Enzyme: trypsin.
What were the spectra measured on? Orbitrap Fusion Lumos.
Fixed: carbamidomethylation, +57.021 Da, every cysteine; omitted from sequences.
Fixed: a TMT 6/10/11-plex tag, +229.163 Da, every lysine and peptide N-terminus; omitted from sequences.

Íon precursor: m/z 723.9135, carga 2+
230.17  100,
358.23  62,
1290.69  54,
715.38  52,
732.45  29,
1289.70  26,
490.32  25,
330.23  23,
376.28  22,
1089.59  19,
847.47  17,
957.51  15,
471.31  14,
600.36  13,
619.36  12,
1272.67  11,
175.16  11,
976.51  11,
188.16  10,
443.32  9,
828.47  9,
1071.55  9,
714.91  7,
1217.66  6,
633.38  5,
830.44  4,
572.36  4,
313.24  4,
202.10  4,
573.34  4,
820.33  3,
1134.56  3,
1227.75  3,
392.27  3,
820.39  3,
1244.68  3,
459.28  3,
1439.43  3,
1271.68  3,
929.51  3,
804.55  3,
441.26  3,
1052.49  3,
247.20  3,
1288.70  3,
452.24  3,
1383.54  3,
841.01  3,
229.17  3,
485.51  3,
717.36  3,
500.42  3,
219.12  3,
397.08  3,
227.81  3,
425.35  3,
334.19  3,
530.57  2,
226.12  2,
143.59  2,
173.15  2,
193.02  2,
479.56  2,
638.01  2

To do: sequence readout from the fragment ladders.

Precursor neutral mass is 1445.812 Da (m/z 723.9135, charge state 2+).

Stepping through the y ions from the C-terminus, beginning from water plus a proton (19.018):
y1 376.28: +357.26 = K(+229.16)
y2 490.32: +114.04 = N
y3 619.36: +129.04 = E
y4 732.45: +113.09 = L/I
y5 847.47: +115.02 = D
y6 976.51: +129.04 = E
y7 1089.59: +113.08 = L/I
Delta (MH+ - last y): 357.23 = Q with the terminal +229.16

b series read N-terminus first; origin at a proton (1.007):
b1 358.23: +357.22 = Q with the terminal +229.16
b2 471.31: +113.08 = L/I
b3 600.36: +129.05 = E
b4 715.38: +115.02 = D
b5 828.47: +113.09 = L/I
b6 957.51: +129.04 = E
b7 1071.55: +114.04 = N
Subtracting water and the last b ion from MH+: 357.26 = K(+229.16)

The peptide assignment is QIEDLENK, for which the calculated mass is 1445.813 Da. The masses do not tell L from I, so that choice is not read from the ladders.

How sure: firm
Assignments: 230.17 (tag ion) | 330.23 (a1) | 358.23 (b1) | 376.28 (y1) | 443.32 (a2) | 471.31 (b2) | 490.32 (y2) | 572.36 (a3) | 600.36 (b3) | 619.36 (y3) | 714.91 (precursor-H2O 2+) | 715.38 (b4) | 732.45 (y4) | 828.47 (b5) | 830.44 (y5-NH3) | 847.47 (y5) | 929.51 (a6) | 957.51 (b6) | 976.51 (y6) | 1071.55 (b7) | 1089.59 (y7)